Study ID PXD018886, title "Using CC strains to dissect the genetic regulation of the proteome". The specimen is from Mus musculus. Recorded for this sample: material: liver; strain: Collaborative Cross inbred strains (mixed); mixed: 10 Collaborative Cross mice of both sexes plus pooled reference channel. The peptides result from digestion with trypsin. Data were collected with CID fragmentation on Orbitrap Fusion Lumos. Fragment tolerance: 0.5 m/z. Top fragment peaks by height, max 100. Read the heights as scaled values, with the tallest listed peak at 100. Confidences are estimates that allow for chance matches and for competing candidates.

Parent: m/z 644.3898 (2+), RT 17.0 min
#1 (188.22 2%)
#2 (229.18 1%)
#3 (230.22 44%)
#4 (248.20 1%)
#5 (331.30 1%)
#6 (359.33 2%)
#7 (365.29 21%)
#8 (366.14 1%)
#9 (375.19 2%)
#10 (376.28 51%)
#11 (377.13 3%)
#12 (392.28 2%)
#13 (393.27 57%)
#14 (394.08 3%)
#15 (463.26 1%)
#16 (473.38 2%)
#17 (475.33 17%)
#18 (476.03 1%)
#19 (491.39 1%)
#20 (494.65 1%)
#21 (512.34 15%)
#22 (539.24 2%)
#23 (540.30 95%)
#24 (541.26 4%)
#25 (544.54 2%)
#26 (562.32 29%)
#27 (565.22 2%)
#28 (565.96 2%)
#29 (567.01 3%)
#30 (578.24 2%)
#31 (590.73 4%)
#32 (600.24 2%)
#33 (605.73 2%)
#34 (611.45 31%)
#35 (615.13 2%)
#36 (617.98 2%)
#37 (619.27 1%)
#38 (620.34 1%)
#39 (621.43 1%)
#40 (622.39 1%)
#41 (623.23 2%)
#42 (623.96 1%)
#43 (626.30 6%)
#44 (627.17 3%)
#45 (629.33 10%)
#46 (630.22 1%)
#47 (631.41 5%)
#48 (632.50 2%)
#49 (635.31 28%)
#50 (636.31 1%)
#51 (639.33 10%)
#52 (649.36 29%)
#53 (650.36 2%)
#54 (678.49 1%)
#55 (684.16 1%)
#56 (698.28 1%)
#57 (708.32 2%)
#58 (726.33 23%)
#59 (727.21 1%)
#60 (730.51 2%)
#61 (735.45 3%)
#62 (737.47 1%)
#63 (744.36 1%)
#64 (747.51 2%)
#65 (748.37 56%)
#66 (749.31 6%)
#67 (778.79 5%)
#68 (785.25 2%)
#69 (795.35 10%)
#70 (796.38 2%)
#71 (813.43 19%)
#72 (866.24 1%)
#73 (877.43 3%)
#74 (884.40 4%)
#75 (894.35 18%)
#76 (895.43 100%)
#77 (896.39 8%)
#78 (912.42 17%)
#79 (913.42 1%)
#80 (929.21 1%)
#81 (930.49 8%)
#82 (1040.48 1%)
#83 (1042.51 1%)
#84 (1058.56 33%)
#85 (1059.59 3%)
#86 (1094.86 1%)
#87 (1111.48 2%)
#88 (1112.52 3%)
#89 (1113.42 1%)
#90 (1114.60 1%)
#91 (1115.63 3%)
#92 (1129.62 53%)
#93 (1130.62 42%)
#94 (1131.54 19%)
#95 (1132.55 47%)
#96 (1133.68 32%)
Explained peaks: 376.28 y1, 475.33 y2, 562.32 y3, 649.36 y4, 748.37 y5, 895.43 y6, 393.27 b1, 540.30 b2, 639.33 b3, 726.33 b4, 813.43 b5, 912.42 b6, 631.41 y4-H2O, 877.43 y6-H2O, 795.35 b5-H2O, 894.35 b6-H2O, 365.29 a1, 512.34 a2, 611.45 a3, 884.40 a6, 635.31 p-H2O²⁺, 377.13 y1 13C, 394.08 b1 13C, 541.26 b2 13C, 632.50 y4-H2O 13C, 650.36 y4 13C, 727.21 b4 13C, 749.31 y5 13C, 796.38 b5-H2O 13C, 896.39 y6 13C, 913.42 b6 13C
Putative peptide: [+229.1629]-YFVSSVK[+229.1629] [almost certain, 99%]
PTMs: a TMT 6/10/11-plex tag on the N-terminus and a TMT 6/10/11-plex tag on K7
Calculated monoisotopic mass: 1286.7640 Da
Error: +0.8 ppm
Measured neutral mass: 1286.765 Da
Stretches of unproven order: none